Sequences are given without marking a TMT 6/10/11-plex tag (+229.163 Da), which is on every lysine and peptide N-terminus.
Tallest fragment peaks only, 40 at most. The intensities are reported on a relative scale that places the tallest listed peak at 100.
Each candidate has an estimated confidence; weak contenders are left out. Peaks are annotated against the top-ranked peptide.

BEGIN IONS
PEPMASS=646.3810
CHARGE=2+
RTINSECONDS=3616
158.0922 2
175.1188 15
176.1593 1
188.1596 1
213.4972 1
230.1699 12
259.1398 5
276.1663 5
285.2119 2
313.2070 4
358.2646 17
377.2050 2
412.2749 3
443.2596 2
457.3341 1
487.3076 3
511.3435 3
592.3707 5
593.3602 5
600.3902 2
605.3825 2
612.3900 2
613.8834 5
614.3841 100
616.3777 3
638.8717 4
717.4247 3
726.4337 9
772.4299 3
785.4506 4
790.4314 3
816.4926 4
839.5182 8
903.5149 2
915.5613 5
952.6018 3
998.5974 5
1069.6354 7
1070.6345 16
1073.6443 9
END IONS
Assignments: 175.12 y_1+, 276.17 y_2+, 616.38 y_5+, 717.42 y_6+, 816.49 y_7+, 915.56 y_8+, 377.21 b_1+, 790.43 b_5+, 903.51 b_6+, 158.09 y_1-NH3+, 259.14 y_2-NH3+, 412.27 b_2-CH4SO+, 511.34 b_3-CH4SO+, 612.39 b_4-CH4SO+, 726.43 b_5-CH4SO+, 839.52 b_6-CH4SO+, 952.60 b_7-CH4SO+, 998.60 b_7-H2O+, 614.38 p-CH4SO++, 230.17 intact tag
Peptide candidates:
  M[Oxidation]VVTNLLTR, probability 0.99
Formula: C53[13C]4H103N14[15N]O16S; Calculated monoisotopic mass: 1290.7532 Da; Intensity explained: 68%; Protein: Leiomodin-3 (LMOD3, A0A3Q2I5W3)

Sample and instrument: The sample was taken from Equus caballus. Protease: trypsin. MS/MS acquired on Q Exactive HF.